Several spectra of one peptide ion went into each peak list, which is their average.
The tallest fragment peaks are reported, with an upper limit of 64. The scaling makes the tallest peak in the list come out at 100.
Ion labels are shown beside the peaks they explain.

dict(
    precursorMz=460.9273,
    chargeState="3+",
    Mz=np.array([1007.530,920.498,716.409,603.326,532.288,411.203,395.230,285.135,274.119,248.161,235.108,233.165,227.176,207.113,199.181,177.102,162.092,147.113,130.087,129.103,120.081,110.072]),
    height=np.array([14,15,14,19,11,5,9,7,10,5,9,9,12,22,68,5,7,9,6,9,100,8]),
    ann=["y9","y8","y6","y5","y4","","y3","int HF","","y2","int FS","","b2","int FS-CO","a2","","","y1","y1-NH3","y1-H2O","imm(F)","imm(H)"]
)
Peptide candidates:
- LIFSGFIAHFTK, almost certain
Chemical formula: C69H101N15O15
Calculated mass: 1379.7602 Da
Explained intensity: 90%
Cleavages seen: 9 of 11
From protein: Type I restriction enzyme EcoKI specificity subunit (hsdS, P05719)
Protein's organism: Escherichia coli
Order not fixed by the main ion series: G5-F6

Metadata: Taxon: Escherichia coli. The peptide ions were fragmented by HCD.